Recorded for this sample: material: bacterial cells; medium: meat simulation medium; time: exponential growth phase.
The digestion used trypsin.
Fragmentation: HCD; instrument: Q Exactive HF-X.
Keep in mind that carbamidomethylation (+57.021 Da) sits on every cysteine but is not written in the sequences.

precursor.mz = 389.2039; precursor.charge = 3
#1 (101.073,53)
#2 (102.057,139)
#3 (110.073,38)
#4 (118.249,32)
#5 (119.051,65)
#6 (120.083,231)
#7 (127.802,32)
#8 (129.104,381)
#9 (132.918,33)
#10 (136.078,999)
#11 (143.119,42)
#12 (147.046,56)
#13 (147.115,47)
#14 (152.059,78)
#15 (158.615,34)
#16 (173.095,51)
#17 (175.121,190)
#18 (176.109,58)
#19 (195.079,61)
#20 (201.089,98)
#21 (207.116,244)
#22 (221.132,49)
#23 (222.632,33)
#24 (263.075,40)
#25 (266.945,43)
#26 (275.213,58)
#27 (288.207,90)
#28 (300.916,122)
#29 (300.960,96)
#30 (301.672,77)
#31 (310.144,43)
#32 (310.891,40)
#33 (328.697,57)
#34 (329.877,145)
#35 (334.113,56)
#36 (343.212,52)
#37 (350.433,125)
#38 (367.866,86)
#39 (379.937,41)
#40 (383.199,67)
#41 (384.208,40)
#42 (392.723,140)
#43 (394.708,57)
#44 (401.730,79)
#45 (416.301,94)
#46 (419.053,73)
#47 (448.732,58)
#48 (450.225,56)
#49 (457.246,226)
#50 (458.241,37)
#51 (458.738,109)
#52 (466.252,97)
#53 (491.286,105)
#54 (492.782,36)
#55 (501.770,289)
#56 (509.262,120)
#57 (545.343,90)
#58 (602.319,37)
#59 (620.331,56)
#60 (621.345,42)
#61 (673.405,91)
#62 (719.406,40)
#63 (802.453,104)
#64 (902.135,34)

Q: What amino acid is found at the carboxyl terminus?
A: R = arginine.

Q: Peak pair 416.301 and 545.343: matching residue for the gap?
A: Subtraction gives 129.042, which matches the residue mass of glutamate (E) (129.043).

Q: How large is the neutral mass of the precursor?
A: 1164.590 Da, calculated as (m/z − 1.00728) × 3.

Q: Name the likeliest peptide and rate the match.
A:
  YAEEQEKIR	99%

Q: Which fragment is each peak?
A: imm Q (101.073); imm E (102.057); imm Y (136.078); AE-CO internal (173.095); y1 (175.121); AE internal (201.089); a2 (207.116); y2 (288.207); y5-NH3^2+ (328.697); precursor-H2O^3+ (383.199); y6-H2O^2+ (392.723); y6^2+ (401.730); y3 (416.301); y7-H2O^2+ (457.246); y7^2+ (466.252); y8^2+ (501.770); y4 (545.343); y5 (673.405); y6 (802.453)

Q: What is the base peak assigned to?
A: At m/z 136.078 the ion is imm Y, which denotes the immonium ion of tyrosine.

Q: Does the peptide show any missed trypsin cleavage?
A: No cut occurred after K7, so the count is 1.

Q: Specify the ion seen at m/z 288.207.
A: mz=288.207; ion=y2; description=the last 2 residues (IR), charge 1+